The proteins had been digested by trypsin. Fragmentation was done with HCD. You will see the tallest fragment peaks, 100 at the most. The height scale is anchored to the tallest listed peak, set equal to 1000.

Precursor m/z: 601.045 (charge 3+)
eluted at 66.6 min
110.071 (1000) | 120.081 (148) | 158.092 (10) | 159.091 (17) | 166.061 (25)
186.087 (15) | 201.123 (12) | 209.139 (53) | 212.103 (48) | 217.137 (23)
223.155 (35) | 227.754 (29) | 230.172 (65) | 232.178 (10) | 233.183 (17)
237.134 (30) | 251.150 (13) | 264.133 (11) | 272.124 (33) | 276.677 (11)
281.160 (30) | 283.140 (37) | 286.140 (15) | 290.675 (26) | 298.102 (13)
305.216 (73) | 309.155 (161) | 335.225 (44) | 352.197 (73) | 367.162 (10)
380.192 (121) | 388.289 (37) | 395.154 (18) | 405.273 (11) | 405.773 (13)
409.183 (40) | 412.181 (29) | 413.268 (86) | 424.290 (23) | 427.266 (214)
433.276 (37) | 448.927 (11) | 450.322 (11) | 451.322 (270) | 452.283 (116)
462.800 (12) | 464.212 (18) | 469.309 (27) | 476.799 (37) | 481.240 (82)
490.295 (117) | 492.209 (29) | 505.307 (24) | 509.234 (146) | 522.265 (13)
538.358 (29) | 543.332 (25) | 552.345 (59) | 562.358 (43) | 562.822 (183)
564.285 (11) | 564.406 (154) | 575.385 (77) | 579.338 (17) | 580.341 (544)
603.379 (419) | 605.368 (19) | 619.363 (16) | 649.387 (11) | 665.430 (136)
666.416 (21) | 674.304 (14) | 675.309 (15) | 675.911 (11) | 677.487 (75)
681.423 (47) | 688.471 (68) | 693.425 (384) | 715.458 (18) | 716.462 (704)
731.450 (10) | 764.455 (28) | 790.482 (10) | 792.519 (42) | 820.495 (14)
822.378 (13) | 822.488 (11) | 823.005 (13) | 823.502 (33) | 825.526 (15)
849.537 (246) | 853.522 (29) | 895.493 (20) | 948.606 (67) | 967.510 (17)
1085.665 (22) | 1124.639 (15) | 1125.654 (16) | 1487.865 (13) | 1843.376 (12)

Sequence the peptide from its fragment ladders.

The neutral mass of the precursor (m/z 601.045, 3+) is 1800.113 Da.

y series, read from the C-terminus, beginning at water plus a proton (19.018):
y1 451.322: +432.304 = K(+304.21)
y2 564.406: +113.084 = L/I
y3 677.487: +113.081 = L/I
y4 792.519: +115.032 = D
y5 849.537: +57.018 = G
y6 948.606: +99.069 = V
y7 1085.665: +137.059 = H
Remainder from the last y ion to MH+: 715.46 = an unresolved gap

b ladder, starting at 1.007 for a proton, read from the N-terminus:
b1 433.276: +432.269 = Q with the terminal +304.21
b2 490.295: +57.019 = G
b3 603.379: +113.084 = L/I
b4 716.462: +113.083 = L/I
b5 853.522: +137.060 = H
b ion 1124.639: +271.117 = a gap, perhaps D + R
Difference between MH+ less water and the last b ion: 658.47 = an unresolved gap

The matching sequence is [+304.2071]-QGLLHVGDIIK[+304.2071], which has a calculated mass of 1800.112 Da. Note that the steps do not separate L from I.

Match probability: 99%
Interpreted peaks: 451.322 is y1 +K[+304.2071]; 564.406 is y2 +I; 677.487 is y3 +I; 792.519 is y4 +D; 849.537 is y5 +G; 948.606 is y6 +V; 1085.665 is y7 +H; 543.332 is y7^2; 433.276 is b1 +[+304.2071]-Q; 490.295 is b2 +G; 603.379 is b3 +L; 716.462 is b4 +L; 853.522 is b5 +H; 427.266 is b5^2; 476.799 is b6^2 +V; 505.307 is b7^2 +G; 1124.639 is b8 +D; 562.822 is b8^2; 619.363 is b9^2 +I; 675.911 is b10^2 +I; 405.273 is a1; 575.385 is a3; 688.471 is a4; 825.526 is a5; 209.139 is internal-HV-CO; 223.155 is internal-LH-CO; 237.134 is internal-HV; 251.150 is internal-LH; 272.124 is internal-VGD; 286.140 is internal-GDI; 409.183 is internal-HVGD; 110.071 is imm H; 305.216 is cleaved tag